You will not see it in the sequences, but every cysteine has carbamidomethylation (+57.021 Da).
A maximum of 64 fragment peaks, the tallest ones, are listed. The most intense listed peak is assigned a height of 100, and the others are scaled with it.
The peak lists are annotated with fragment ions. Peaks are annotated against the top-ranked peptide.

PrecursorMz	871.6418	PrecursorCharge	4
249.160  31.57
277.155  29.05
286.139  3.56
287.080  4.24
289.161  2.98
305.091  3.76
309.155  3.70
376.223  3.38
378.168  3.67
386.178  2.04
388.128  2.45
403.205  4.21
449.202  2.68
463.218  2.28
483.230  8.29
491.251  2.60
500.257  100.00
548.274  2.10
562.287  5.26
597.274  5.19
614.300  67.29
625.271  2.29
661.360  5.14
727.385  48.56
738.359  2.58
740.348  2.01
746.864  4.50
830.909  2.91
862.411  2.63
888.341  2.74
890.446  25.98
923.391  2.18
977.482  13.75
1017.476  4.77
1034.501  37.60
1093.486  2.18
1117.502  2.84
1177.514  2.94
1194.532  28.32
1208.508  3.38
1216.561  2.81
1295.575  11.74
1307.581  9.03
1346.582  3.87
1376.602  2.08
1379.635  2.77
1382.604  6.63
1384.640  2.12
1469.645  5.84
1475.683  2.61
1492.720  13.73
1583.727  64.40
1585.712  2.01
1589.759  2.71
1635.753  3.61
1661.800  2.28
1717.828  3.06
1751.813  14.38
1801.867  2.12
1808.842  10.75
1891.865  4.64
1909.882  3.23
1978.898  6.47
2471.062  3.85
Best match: unassigned
Precursor neutral mass: 3482.538 Da

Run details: The sample material stems from Mus musculus. Conditions of this sample: strain: NOD; material: pancreatic islets. Digestion protease: trypsin. The instrument was timsTOF. The software merged each recognised isotope cluster into one peak at charge 1.